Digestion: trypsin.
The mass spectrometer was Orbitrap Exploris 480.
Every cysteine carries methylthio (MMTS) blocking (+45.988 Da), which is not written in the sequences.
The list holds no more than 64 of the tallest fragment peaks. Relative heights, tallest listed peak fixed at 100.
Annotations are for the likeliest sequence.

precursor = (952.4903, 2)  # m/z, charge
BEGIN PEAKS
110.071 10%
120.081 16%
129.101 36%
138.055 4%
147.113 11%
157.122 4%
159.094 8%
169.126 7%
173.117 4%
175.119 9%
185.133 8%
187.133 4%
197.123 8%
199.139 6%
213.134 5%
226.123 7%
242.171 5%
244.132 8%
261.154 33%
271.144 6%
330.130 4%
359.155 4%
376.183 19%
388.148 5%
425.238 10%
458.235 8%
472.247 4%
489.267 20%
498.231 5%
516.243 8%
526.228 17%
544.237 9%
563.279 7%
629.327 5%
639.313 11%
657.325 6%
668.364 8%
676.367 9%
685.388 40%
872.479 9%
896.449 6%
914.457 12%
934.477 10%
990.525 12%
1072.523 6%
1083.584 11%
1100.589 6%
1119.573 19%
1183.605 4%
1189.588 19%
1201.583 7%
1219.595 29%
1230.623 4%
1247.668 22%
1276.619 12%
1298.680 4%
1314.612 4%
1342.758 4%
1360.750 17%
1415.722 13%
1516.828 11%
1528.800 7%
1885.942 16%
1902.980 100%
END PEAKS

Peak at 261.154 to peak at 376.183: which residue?
Subtraction gives 115.029, which matches the residue mass of aspartate (D) (115.027).

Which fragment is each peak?
147.113 = y1+ +K, 261.154 = y2+ +N, 376.183 = y3+ +D, 489.267 = y4+ +L, 685.388 = y6+ +PV, 990.525 = y9+ +TGF, 1119.573 = y10+ +E, 1247.668 = y11+ +K, 1360.750 = y12+ +L, 1516.828 = y14+ +GV, 388.148 = b5+, 544.237 = b7+ +GV, 657.325 = b8+ +L, 914.457 = b10+ +KE, 1072.523 = b12+ +TG, 1219.595 = b13+ +F, 1415.722 = b15+ +PV, 1528.800 = b16+ +L, 129.101 = y1-H2O+, 244.132 = y2-NH3+, 359.155 = y3-NH3+, 472.247 = y4-NH3+, 668.364 = y6-NH3+, 1230.623 = y11-NH3+, 526.228 = b7-H2O+, 639.313 = b8-H2O+, 896.449 = b10-H2O+, 1201.583 = b13-H2O+, 516.243 = a7+, 629.327 = a8+, 425.238 = internal-PVLD, 120.081 = imm(F)

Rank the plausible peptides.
{"GTGGDGVLKETGFPVLDNK": 0.99}

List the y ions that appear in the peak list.
y1, y2, y3, y4, y6, y9, y10, y11, y12 and y14.

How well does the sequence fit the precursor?
Computed m/z 952.4916, giving -1.4 ppm error.